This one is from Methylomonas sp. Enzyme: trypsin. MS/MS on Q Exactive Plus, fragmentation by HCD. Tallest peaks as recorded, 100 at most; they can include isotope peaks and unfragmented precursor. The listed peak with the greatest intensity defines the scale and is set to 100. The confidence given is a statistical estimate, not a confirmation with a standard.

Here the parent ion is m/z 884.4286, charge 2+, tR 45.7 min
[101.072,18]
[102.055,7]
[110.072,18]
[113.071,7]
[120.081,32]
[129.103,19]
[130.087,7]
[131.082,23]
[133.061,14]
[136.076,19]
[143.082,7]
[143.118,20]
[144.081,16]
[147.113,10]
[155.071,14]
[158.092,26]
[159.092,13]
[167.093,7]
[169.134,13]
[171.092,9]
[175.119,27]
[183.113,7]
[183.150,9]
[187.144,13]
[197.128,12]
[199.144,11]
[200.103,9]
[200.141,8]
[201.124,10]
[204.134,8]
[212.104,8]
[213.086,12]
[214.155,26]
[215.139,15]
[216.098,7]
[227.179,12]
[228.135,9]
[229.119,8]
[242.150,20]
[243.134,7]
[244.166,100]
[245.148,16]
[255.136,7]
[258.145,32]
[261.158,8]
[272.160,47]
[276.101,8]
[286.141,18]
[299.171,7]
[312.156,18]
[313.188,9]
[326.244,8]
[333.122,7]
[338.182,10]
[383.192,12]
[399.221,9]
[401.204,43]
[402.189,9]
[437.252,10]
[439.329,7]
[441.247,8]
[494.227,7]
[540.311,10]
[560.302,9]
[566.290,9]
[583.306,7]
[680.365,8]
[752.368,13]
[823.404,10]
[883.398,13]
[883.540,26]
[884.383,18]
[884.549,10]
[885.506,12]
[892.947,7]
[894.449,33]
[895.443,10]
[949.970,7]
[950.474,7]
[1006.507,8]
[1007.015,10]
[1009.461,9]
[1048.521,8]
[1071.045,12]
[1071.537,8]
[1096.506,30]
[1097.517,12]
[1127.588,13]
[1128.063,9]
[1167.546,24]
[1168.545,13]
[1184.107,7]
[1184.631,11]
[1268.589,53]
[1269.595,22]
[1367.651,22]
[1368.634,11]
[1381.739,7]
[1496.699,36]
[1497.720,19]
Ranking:
1) (+57.02)-TIEVTASDAAWEVYR 0.50
2) none of these 0.50
Neutral mass: 1766.843 Da
Fragment matches: 102.055 = imm. E; 131.082 = a1; 136.076 = imm. Y; 143.082 = int(AA); 158.092 = y1-NH3; 159.092 = imm. W; 175.119 = y1; 183.113 = int(VT-H2O); 201.124 = int(VT); 215.139 = int(IE-CO); 229.119 = int(EV); 243.134 = int(IE); 244.166 = a2; 272.160 = b2; 338.182 = y2; 383.192 = b3-H2O; 401.204 = b3; 437.252 = y3; 566.290 = y4; 583.306 = b5-H2O; 752.368 = y5; 823.404 = y6; 894.449 = y7; 1009.461 = y8; 1096.506 = y9; 1097.517 = y9 isotope; 1167.546 = y10; 1168.545 = y10 isotope; 1268.589 = y11; 1269.595 = y11 isotope; 1367.651 = y12; 1496.699 = y13